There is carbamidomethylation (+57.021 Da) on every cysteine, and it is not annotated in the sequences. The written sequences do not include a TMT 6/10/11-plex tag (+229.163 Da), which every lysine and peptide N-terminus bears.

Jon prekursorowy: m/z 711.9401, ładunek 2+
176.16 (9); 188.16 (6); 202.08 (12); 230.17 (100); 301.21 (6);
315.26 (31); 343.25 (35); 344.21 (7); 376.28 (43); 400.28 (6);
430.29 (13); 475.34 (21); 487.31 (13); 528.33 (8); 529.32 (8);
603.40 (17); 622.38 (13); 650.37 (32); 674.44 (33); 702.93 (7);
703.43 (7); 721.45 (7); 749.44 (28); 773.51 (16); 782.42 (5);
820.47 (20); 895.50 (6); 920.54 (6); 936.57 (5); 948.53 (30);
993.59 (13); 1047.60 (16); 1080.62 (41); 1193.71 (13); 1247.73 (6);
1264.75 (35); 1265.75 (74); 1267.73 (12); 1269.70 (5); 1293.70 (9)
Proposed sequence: ISGYVAQVK
Estimated confidence: 0.99
Molecular formula: C60[13C]8H113N13[15N]2O17
Theoretical neutral mass: 1421.8648 Da
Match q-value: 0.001
From protein: HlyD family secretion protein (EU348_03475, A0A411DIT9)
Peak assignments: intact tag (230.17), a1 (315.26), b1 (343.25), y1 (376.28), b2 (430.29), y2 (475.34), b3 (487.31), y3 (603.40), a4 (622.38), b4 (650.37), y4 (674.44), prec-H2O^2+ (702.93), prec-H2O^2+ 13C (703.43), a5 (721.45), b5 (749.44), y5 (773.51), b6 (820.47), a7 (920.54), y6 (936.57), b7 (948.53), y7 (993.59), b8 (1047.60), y8 (1080.62)

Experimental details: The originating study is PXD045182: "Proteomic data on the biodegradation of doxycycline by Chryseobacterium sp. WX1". The sample under study is from Chryseobacterium sp. P567. Recorded for this sample: strain: WX1; material: cells; time: 24 h; medium: doxycycline degradation medium. Digestion: trypsin. Acquisition details: instrument Orbitrap Exploris 480, fragmentation HCD.